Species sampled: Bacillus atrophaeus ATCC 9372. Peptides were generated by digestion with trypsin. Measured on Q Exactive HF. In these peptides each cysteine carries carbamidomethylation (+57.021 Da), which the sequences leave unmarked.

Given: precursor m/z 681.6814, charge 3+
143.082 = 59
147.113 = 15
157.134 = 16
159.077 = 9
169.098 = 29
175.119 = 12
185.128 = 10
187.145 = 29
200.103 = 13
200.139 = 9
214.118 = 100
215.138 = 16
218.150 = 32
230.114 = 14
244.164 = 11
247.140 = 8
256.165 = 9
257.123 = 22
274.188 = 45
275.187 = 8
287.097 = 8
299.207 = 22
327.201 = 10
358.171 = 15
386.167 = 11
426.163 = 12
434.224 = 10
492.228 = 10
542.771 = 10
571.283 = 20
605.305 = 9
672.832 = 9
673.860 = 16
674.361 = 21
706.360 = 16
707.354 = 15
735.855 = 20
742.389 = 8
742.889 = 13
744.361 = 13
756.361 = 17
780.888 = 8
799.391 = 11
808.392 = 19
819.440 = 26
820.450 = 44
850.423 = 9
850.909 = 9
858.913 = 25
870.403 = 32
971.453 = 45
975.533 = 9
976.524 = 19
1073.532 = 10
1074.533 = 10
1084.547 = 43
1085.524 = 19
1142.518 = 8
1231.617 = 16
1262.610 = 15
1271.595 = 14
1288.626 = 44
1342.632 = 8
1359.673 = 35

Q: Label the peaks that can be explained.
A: 143.082 [b2]; 147.113 [y1]; 157.134 [int. AL-CO]; 159.077 [int. TG]; 185.128 [int. AL]; 187.145 [int. LT-CO]; 200.103 [int. AQ]; 200.139 [y2-H2O]; 214.118 [b3]; 215.138 [int. LT]; 218.150 [y2]; 230.114 [int. TGA]; 256.165 [int. AAL]; 257.123 [int. GAQ]; 299.207 [a4]; 327.201 [b4]; 358.171 [int. TGAQ]; 434.224 [y4]; 542.771 [y10 2+]; 571.283 [y5]; 735.855 [y14-NH3 2+]; 744.361 [y14 2+]; 756.361 [y7]; 799.391 [y16-H2O 2+]; 808.392 [y16 2+]; 858.913 [y17 2+]; 870.403 [y8]; 971.453 [y9]; 1084.547 [y10]; 1231.617 [y11]; 1271.595 [y12-NH3]; 1288.626 [y12]; 1342.632 [y13-NH3]; 1359.673 [y13]

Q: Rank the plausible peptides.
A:
1) AAALTGAQAGFLTNGQHTDAK	99%

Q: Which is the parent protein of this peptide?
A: Aspartokinase (BATR1942_06185, A0ABN3Z9D3), residues 97 to 117.